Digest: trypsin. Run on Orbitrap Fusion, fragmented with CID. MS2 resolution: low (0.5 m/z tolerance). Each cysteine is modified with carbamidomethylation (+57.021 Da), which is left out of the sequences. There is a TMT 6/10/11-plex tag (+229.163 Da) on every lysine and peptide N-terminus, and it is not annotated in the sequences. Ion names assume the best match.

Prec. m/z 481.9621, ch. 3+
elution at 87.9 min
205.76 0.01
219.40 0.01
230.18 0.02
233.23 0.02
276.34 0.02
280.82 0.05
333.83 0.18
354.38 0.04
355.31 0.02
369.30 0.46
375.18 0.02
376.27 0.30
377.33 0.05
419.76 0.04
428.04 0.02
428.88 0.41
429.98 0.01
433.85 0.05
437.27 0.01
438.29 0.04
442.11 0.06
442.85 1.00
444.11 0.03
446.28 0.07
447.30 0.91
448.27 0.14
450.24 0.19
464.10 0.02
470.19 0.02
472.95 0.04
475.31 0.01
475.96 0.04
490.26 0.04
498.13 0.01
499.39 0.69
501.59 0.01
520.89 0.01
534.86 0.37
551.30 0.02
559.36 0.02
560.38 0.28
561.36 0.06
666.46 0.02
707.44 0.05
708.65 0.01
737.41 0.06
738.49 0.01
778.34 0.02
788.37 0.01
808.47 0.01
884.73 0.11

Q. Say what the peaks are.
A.
mz,ion
376.27,y1+ +K
447.30,y2+ +A
560.38,y3+ +I
280.82,y3++
707.44,y4+ +F
354.38,y4++
438.29,b2+ +AH
666.46,b4+ +LD
333.83,b4++
737.41,b5+ +A
369.30,b5++
442.85,b6++ +F
499.39,b7++ +I
534.86,b8++ +A
433.85,b6-H2O++
490.26,b7-H2O++
475.96,parent-H2O+++
377.33,y1+ iso1
448.27,y2+ iso1
561.36,y3+ iso1
738.49,b5+ iso1

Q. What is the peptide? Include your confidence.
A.
* AHLDAFIAK | 0.99

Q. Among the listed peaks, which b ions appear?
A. b2, b4, b5, b6, b7 and b8.